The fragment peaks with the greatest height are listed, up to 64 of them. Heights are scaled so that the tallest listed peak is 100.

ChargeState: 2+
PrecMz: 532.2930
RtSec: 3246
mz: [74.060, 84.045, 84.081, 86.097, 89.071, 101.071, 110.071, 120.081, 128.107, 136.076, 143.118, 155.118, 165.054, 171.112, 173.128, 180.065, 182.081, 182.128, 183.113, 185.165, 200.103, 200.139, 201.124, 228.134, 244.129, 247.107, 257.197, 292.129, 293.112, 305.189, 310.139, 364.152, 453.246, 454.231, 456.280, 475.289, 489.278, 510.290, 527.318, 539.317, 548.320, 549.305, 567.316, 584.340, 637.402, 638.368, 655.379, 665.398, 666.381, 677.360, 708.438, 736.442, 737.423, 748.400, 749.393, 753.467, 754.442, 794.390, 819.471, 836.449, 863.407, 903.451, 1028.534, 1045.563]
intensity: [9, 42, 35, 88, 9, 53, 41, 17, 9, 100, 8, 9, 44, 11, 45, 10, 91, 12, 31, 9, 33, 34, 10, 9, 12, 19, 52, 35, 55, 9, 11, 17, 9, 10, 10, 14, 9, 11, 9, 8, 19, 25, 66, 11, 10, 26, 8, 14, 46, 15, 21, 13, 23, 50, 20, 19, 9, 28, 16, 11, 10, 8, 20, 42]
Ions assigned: 182.081 = y1; 310.139 = y2; 836.449 = y7; 228.134 = b2; 584.340 = b5; 754.442 = b7; 292.129 = y2-H2O; 293.112 = y2-NH3; 364.152 = y3-NH3; 453.246 = b4-H2O; 454.231 = b4-NH3; 567.316 = b5-NH3; 665.398 = b6-H2O; 666.381 = b6-NH3; 736.442 = b7-H2O; 737.423 = b7-NH3; 101.071 = a1; 200.139 = a2; 143.118 = internal-VA-CO; 171.112 = internal-VA; 200.103 = internal-AQ; 244.129 = internal-DK; 456.280 = internal-VDKI; 84.045 = immonium Q-NH3; 84.081 = immonium K-NH3; 86.097 = immonium L/I; 136.076 = immonium Y
First choice: QVDKIVAQY 0.99
Elemental formula: C48H78N12O15 | Calculated monoisotopic mass: 1062.5710 Da | Error: +0.5 ppm | Share of listed intensity explained: 54% | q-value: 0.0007 | Precursor neutral mass: 1062.571 Da | Order taken from the database: Q1-V2, D3-I5, V6-A7

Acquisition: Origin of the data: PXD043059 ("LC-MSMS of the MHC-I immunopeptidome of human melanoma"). The sample is from Homo sapiens. Experimental condition: extract: MHC class I immunoprecipitated peptides. Measurement was carried out with no protease digestion. Recorded on orbitrap.